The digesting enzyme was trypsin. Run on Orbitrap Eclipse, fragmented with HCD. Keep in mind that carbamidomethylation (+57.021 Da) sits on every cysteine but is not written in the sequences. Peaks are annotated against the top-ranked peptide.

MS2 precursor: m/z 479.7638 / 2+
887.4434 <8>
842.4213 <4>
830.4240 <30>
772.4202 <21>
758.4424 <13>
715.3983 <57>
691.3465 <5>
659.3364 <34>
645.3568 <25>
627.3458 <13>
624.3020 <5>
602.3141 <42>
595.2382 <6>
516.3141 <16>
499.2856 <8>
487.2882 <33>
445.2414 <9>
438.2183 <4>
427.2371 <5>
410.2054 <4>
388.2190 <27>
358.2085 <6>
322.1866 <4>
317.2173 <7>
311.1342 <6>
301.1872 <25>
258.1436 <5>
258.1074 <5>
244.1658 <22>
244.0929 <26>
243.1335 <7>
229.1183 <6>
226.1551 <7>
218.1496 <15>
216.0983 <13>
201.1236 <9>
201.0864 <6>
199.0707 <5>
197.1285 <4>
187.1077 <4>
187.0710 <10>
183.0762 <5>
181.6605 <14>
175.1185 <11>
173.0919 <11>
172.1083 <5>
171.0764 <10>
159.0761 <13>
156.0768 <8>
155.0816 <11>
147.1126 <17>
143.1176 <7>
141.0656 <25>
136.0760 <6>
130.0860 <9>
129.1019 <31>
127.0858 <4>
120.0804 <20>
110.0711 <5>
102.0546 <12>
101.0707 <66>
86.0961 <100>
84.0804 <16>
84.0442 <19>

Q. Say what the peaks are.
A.
147.1126  y1 +K
218.1496  y2 +A
317.2173  y3 +V
516.3141  y5 +QA
645.3568  y6 +E
758.4424  y7 +L
201.0864  b2 +EA
129.1019  y1-H2O
130.0860  y1-NH3
201.1236  y2-NH3
499.2856  y5-NH3
627.3458  y6-H2O
183.0762  b2-H2O
624.3020  b6-H2O
102.0546  a1
173.0919  a2
84.0442  imm E-H2O
84.0804  imm K-NH3
86.0961  imm L/I
101.0707  imm Q

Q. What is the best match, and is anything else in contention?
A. EALEQAVAK
Confidence in the match: 99%